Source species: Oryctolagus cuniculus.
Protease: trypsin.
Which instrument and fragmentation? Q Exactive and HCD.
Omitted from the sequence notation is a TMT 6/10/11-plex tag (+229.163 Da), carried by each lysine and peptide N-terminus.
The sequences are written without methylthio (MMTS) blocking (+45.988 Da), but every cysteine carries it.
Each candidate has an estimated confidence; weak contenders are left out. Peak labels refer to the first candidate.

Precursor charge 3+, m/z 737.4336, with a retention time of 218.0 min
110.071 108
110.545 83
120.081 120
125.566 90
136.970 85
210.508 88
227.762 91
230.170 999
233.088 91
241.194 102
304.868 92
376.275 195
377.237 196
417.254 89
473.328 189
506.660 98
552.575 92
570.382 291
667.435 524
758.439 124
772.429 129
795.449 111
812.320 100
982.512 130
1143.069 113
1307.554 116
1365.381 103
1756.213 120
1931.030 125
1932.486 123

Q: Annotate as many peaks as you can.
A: 376.28: y1 +K; 473.33: y2 +P; 570.38: y3 +P; 667.44: y4 +P; 377.24: b1 +F; 982.51: b6; 772.43: b9++ +FGK; 120.08: imm. F; 230.17: intact tag

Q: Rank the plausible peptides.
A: {"FFSELEFGKPPPK": 0.99}